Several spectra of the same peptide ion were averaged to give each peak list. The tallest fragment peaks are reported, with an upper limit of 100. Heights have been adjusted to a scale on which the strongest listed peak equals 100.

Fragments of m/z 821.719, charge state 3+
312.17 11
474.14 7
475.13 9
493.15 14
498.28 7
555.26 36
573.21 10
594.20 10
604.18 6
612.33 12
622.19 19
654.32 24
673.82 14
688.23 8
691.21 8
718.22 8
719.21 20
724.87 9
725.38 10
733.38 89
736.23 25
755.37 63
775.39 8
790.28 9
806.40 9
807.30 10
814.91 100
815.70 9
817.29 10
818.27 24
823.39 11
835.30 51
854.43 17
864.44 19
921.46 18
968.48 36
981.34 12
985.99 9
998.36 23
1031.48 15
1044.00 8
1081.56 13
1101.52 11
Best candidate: FDDDENVYPSSIINVTVGADHR
Probability correct: 99%
What each peak is: 312.17 -> y2; 474.14 -> DDEN internal; 475.13 -> DDDE internal; 493.15 -> b4; 498.28 -> PSSII internal; 555.26 -> y5; 594.20 -> a5; 604.18 -> b5-H2O; 612.33 -> PSSIIN internal; 622.19 -> b5; 654.32 -> y6; 718.22 -> b6-H2O; 719.21 -> b6-NH3; 724.87 -> y14-NH3^2; 725.38 -> y14-NH3^2 M+1; 733.38 -> y14^2; 736.23 -> b6; 755.37 -> y7; 806.40 -> y15-NH3^2; 807.30 -> a7; 814.91 -> y15^2; 815.70 -> parent-H2O^3; 817.29 -> b7-H2O; 818.27 -> b7-NH3; 835.30 -> b7; 854.43 -> y8; 864.44 -> y16^2; 921.46 -> y17^2; 968.48 -> y9; 981.34 -> b8-NH3; 985.99 -> y18^2; 998.36 -> b8; 1081.56 -> y10

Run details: The biological material was derived from Zea mays. Fragmentation was carried out by CID.